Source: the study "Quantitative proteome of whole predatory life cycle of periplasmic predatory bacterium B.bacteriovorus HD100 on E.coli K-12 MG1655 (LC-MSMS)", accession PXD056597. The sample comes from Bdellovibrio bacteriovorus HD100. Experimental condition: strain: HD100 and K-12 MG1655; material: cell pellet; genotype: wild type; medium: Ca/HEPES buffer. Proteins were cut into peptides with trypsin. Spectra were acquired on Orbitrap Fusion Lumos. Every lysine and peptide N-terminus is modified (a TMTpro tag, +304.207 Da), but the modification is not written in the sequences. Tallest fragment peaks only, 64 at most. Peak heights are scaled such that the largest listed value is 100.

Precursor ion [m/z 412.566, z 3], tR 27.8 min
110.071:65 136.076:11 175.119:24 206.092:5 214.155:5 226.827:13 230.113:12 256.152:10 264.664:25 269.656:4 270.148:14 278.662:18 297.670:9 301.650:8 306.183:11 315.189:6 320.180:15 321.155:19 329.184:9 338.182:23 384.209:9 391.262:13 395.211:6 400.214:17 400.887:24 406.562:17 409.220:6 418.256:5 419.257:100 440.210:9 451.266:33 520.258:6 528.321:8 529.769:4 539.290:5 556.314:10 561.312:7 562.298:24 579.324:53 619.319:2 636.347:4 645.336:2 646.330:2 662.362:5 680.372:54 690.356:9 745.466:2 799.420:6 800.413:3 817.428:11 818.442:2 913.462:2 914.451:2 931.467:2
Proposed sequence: NHTQIYR
Assignment confidence: confident
Other candidates: none close
Modified residues: only the fixed ones
Calculated mass: 1234.6743 Da
Intensity explained: 77%
Cleavages seen: 6 of 6
Precursor neutral mass: 1234.676 Da
Interpreted peaks: 175.119 = y1; 338.182 = y2; 451.266 = y3; 579.324 = y4; 680.372 = y5; 817.428 = y6; 409.220 = y6^2; 419.257 = b1; 556.314 = b2; 278.662 = b2^2; 329.184 = b3^2; 321.155 = y2-NH3; 561.312 = y4-H2O; 562.298 = y4-NH3; 662.362 = y5-H2O; 799.420 = y6-H2O; 400.214 = y6-H2O^2; 539.290 = b2-NH3; 269.656 = b2-H2O^2; 270.148 = b2-NH3^2; 320.180 = b3-H2O^2; 384.209 = b4-H2O^2; 391.262 = a1; 528.321 = a2; 406.562 = precursor-H2O^3; 230.113 = int. TQ; 110.071 = immonium H; 136.076 = immonium Y